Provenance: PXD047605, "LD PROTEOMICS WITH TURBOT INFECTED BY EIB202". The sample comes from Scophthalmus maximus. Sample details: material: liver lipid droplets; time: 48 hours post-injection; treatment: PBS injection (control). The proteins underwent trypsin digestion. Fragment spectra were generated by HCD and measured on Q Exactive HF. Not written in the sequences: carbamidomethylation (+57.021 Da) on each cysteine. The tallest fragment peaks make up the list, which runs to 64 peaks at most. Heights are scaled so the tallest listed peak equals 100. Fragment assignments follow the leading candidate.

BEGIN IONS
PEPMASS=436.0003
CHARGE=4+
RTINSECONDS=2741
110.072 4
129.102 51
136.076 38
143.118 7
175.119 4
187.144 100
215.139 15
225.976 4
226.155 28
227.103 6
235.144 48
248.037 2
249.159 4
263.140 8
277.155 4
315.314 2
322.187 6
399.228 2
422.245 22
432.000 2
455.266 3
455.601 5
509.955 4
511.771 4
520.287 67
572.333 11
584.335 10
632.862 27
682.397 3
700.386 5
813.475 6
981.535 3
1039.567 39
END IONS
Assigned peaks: 175.119 is y1+ +R, 322.187 is y2+ +F, 572.333 is y4+ +HL, 700.386 is y5+ +Q, 813.475 is y6+ +I, 1039.567 is y8+ +PE, 520.287 is y8++, 584.335 is y9++ +K, 632.862 is y10++ +P, 422.245 is y10+++, 682.397 is y11++ +V, 455.266 is y11+++, 215.139 is b2+ +TL, 511.771 is y8-NH3++, 187.144 is a2+, 226.155 is int(PK), 227.103 is int(PE), 235.144 is int(YV-CO), 249.159 is int(LY-CO), 263.140 is int(YV), 277.155 is int(LY), 110.072 is imm(H), 136.076 is imm(Y), 455.601 is y11+++ 13C
Candidate: TLYVPKPEIQHLFR
Estimated confidence: 99%
Mass error: -0.1 ppm
Explained intensity: 86%
Bond coverage: 10 of 13
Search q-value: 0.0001
Observed mass: 1739.972 Da
Order not fixed by the main ion series: T1-L2, P7-E8, H11-L12